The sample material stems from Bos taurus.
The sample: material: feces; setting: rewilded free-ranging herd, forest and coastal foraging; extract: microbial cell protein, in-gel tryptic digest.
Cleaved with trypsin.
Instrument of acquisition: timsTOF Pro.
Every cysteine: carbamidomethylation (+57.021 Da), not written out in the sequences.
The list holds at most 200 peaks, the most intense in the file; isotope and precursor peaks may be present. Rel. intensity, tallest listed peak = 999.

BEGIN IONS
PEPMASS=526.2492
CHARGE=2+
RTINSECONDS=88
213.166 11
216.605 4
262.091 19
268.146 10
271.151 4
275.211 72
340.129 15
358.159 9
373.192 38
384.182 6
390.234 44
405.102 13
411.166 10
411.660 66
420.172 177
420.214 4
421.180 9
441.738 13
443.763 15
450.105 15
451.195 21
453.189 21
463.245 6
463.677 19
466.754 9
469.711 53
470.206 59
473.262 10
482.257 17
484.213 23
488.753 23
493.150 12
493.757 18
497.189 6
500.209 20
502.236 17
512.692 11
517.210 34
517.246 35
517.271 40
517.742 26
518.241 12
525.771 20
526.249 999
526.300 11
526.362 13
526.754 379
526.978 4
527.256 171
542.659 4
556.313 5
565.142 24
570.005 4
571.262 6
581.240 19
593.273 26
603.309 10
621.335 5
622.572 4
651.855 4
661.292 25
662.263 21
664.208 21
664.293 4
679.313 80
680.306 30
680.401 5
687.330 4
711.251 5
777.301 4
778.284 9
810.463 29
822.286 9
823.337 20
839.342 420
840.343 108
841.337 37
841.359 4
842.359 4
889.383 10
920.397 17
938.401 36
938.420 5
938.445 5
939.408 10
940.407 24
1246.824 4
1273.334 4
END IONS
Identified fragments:
275.211,y2
373.192,b3
390.234,y3
411.166,y6-H2O²⁺
411.660,y6-NH3²⁺
420.172,y6²⁺
453.189,b7²⁺
469.711,y7²⁺
502.236,b4
517.246,precursor-H2O²⁺
517.742,precursor-H2O²⁺ iso1
518.241,precursor-H2O²⁺ iso2
526.249,precursor²⁺
526.754,precursor²⁺ iso1
527.256,precursor²⁺ iso2
565.142,internal-CECD
661.292,y5-H2O
662.263,b5
679.313,y5
777.301,b6
839.342,y6
840.343,y6 iso1
920.397,y7-H2O
938.401,y7
939.408,y7 iso1
Peptide: IVCECDKK
Confidence: 99%
Elemental formula: C42H74N12O15S2 | Theoretical neutral mass: 1050.4838 Da | Source protein: Phospholipase A2 (PLA2G2A, Q0IIC8) | Species: Bos taurus